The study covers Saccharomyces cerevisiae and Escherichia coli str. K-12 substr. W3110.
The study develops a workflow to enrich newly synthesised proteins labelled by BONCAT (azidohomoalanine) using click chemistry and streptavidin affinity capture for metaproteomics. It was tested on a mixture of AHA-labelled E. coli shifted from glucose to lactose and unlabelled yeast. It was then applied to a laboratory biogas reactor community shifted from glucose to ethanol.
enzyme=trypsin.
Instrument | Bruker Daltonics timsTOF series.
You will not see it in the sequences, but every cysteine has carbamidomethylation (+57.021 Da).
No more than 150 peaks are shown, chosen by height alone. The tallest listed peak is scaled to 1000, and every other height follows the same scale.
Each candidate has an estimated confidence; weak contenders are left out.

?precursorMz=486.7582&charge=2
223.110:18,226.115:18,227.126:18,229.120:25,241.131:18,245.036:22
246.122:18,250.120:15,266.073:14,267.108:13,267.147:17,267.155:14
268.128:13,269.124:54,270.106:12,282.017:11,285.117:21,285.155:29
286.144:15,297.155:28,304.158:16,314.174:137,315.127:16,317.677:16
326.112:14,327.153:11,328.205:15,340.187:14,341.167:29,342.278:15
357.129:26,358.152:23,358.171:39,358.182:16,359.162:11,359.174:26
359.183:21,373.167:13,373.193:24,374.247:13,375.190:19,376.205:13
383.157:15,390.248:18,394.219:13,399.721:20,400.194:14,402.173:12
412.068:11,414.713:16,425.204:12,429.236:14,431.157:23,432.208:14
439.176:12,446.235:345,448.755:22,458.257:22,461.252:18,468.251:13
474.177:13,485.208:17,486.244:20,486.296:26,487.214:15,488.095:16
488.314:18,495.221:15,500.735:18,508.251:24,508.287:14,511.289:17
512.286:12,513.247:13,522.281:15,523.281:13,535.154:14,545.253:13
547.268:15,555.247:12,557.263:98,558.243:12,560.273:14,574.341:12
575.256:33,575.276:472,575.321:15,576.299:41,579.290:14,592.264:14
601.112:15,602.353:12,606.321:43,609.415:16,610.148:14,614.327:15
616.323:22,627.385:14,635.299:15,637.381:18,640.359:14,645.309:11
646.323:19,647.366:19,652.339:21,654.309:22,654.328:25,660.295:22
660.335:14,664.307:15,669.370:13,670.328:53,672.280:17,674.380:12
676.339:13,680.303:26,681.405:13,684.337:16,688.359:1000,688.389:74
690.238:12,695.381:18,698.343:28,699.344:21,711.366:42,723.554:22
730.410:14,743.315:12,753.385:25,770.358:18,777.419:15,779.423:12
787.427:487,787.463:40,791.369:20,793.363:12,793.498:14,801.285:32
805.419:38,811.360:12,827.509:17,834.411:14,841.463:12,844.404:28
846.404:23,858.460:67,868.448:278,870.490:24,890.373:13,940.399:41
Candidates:
- NAVIEAAER: high, 99%
Mods: none; Formula: C40H69N13O15; Matched intensity: 47%; Taxon: Escherichia coli; Precursor neutral mass: 971.502 Da
Ions assigned: 304.158 = y2, 375.190 = y3, 446.235 = y4, 575.276 = y5, 688.359 = y6, 787.427 = y7, 394.219 = y7²⁺, 858.460 = y8, 285.155 = b3, 286.144 = y2-H2O, 358.171 = y3-NH3, 557.263 = y5-H2O, 558.243 = y5-NH3, 267.147 = b3-H2O, 268.128 = b3-NH3